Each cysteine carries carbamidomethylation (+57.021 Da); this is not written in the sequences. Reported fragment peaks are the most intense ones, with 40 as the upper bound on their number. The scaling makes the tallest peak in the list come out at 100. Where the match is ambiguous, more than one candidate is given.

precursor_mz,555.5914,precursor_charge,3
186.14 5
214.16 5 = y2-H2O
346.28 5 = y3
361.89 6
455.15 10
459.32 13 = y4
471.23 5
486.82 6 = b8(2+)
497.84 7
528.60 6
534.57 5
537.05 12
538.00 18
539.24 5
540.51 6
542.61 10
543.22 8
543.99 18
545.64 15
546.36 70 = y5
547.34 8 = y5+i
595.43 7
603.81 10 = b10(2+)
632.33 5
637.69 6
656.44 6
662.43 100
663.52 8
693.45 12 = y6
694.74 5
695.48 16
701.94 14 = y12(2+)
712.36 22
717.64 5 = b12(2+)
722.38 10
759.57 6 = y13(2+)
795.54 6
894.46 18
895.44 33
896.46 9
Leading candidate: FDQGHICNFSINGR (0.99)
Modified residues: only the fixed ones
Calculated monoisotopic mass: 1663.7525 Da
Precursor error: -0.1 ppm
Cleavages seen: 7 of 13
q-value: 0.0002
Measured neutral mass: 1663.752 Da
Order not shown by the fragments: Q3-N8, G13-R14

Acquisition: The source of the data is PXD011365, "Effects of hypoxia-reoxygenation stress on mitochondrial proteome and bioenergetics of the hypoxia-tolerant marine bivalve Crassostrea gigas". Source organism: Magallana gigas. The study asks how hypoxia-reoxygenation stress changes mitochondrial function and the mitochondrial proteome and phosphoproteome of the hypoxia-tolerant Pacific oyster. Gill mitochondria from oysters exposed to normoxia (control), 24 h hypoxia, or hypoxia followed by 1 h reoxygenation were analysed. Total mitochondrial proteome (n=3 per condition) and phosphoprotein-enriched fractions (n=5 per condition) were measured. Conditions of this sample: material: gill mitochondria; extract: phosphoprotein-enriched mitochondrial proteins. Proteins were subjected to digestion with trypsin. Fragments were measured at unit resolution, so match them within 0.5 m/z.